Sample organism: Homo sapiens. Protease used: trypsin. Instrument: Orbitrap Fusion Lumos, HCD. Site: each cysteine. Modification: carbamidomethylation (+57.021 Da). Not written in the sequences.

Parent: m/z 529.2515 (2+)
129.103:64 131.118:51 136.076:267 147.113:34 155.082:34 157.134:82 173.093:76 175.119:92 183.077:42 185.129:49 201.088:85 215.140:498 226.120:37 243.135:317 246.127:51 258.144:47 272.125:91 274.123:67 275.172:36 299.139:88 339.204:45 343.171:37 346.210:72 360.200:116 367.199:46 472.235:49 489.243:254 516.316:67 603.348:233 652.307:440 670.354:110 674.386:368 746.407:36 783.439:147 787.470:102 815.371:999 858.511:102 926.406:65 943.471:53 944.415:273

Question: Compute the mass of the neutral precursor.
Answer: Result 1056.488 Da; calc: (m/z − 1.00728) × 2.

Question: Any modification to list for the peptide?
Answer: None.

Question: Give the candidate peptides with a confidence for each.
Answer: LEYYENAR
Estimated probability: 99%

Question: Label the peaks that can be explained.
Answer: [(136.076, "imm(Y)"), (175.119, "y1"), (215.140, "a2"), (243.135, "b2"), (343.171, "y3-NH3"), (360.200, "y3"), (489.243, "y4"), (652.307, "y5"), (815.371, "y6"), (926.406, "y7-H2O"), (944.415, "y7")]
Looks chimeric with: EAALASGLAQK, 2+, precursor 529.80. Ions: y1 147.113, b2 201.088, b3 272.125, y2 275.172, y3 346.210, y5 516.316, y6 603.348, y7 674.386, y8 787.470, y9 858.511